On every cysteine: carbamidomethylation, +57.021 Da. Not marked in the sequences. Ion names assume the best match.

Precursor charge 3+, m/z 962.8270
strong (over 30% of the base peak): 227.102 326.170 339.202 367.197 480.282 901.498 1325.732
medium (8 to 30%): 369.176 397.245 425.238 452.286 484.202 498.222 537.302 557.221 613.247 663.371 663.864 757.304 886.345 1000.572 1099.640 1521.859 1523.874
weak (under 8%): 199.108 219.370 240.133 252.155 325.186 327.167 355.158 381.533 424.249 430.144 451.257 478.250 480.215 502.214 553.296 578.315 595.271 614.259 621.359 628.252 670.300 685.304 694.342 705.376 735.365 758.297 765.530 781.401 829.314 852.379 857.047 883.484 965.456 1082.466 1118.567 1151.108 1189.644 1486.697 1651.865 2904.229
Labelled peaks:
m/z 478.250: y4
m/z 705.376: y6 +QV
m/z 901.498: y8 +PV
m/z 451.257: y8++
m/z 1000.572: y9 +V
m/z 1099.640: y10 +V
m/z 1325.732: y12 +PE
m/z 663.371: y12++
m/z 1521.859: y14 +PV
m/z 367.197: b4
m/z 480.282: b5 +L
m/z 537.302: b6 +G
m/z 965.456: b10
m/z 883.484: y8-H2O
m/z 735.365: b8-H2O
m/z 339.202: a4
m/z 452.286: a5
m/z 199.108: internal-EP-CO
m/z 227.102: internal-EP
m/z 240.133: internal-PAA
m/z 325.186: internal-PVQ
m/z 326.170: internal-EPV
m/z 369.176: internal-PAAE
m/z 425.238: internal-VPEV
m/z 498.222: internal-PAAEE
m/z 553.296: internal-PVQVE
m/z 595.271: internal-PAAEEP
m/z 621.359: internal-PVPEVV
Shortlist:
1) (pyro)-QAALLGSEDPAAEEPVPEVVPVQVETTK: 90%
Mods: cyclisation to pyroglutamate on the N-terminus
Monoisotopic mass: 2885.4546 Da
Error: +1.6 ppm
Matched intensity: 77%
Measured neutral mass: 2885.459 Da
Residues the ladder does not order: Q1-L4, S7-P10, A11-E14, P15-V16, P17-E18, P21-V22, Q23-V24, E25-K28

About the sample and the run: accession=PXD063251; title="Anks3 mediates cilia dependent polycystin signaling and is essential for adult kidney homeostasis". Derived from Mus musculus. Recorded for this sample: strain: Pkd1 flox/flox; Pax8rtTA; TetOCre; material: primary kidney cell culture; extract: anti-Anks3 immunoprecipitate, 75 kDa gel band. The proteins were cleaved with trypsin. Measured on Q Exactive Plus.